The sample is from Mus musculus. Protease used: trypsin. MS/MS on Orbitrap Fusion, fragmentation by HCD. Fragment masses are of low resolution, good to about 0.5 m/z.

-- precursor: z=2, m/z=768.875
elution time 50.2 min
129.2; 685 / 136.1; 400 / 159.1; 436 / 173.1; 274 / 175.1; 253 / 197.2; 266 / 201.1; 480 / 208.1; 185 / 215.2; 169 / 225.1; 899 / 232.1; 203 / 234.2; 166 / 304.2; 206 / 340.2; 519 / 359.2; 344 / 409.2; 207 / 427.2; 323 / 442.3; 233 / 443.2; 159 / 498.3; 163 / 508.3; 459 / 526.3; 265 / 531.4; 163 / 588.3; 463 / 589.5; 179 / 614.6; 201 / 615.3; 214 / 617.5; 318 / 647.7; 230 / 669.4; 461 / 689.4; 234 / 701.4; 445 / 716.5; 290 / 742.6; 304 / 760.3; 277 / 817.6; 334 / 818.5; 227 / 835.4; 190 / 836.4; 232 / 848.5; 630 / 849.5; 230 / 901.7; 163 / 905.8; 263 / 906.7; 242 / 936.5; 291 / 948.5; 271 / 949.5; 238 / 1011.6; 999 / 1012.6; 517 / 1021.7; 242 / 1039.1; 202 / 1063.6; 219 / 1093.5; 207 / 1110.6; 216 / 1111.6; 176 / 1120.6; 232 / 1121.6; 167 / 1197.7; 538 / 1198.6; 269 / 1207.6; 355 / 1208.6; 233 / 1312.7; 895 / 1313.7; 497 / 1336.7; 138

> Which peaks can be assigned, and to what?
y1 +R 175.1
y2 +G 232.1
y5 +GLE 531.4
y6 +G 588.3
y7 +L 701.4
y8 +F 848.5
y9 +Y 1011.6
y10 +V 1110.6
y11 +S 1197.7
y12 +D 1312.7
b2 +SH 225.1
b3 +D 340.2
b4 +S 427.2
b5 +V 526.3
b6 +Y 689.4
b7 +F 836.4
b8 +L 949.5
b10 +GG 1063.6
y2-NH3 215.2
b2-NH3 208.1
b4-H2O 409.2
b5-H2O 508.3
a2 197.2
a5 498.3
immonium Y 136.1
y6 iso1 589.5
y8 iso1 849.5
y9 iso1 1012.6
y10 iso1 1111.6
y11 iso1 1198.6
y12 iso1 1313.7

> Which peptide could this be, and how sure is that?
1) SHDSVYFLGGLEGR (firm)

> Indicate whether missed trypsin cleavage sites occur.
It has none.

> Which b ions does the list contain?
b2, b3, b4, b5, b6, b7, b8 and b10.

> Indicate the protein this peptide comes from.
Pleckstrin homology-like domain family B member 2 (Phldb2, Q8K1N2), residues 156 to 169.

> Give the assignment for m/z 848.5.
You are looking at y8 at m/z 848.5, which corresponds to the last 8 residues (FLGGLEGR), charge 1+.